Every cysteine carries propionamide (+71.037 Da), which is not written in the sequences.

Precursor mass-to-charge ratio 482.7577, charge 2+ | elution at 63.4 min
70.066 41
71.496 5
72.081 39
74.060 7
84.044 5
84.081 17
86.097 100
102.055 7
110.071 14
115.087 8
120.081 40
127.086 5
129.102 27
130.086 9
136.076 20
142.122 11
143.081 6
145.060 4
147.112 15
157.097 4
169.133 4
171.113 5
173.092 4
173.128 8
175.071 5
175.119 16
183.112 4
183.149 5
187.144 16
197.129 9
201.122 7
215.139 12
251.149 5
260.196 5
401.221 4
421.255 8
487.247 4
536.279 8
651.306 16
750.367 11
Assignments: y1 +R (175.119); y3 +FV (421.255); y4 +D (536.279); y5 +N[+0.9840] (651.306); y6 +V (750.367); b2 +LT (215.139); b2-H2O (197.129); a2 (187.144); internal TV-CO (173.128); internal TV-H2O (183.112); internal TV (201.122); immonium V (72.081); immonium T (74.060); immonium L/I (86.097); immonium F (120.081)
Proposed peptides:
1. LTVN[+0.9840]DFVR (0.99)
Modified residues: deamidation on N4; Chemical formula: C43H69N11O14; Theoretical neutral mass: 963.5025 Da; Share of listed intensity explained: 56%; Bond coverage: 5 of 7; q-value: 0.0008; Neutral mass: 963.501 Da; Residues the ladder does not order: L1-T2, F6-V7

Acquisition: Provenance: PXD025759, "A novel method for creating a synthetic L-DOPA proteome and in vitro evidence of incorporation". Organism: Homo sapiens. Experimental condition: strain: SH-SY5Y; material: cell lysate tryptic digest (pooled, untreated cells); treatment: tyrosinase conversion; dose: tyrosinase:peptide 1:1. Digest: trypsin. The instrument used was Q Exactive.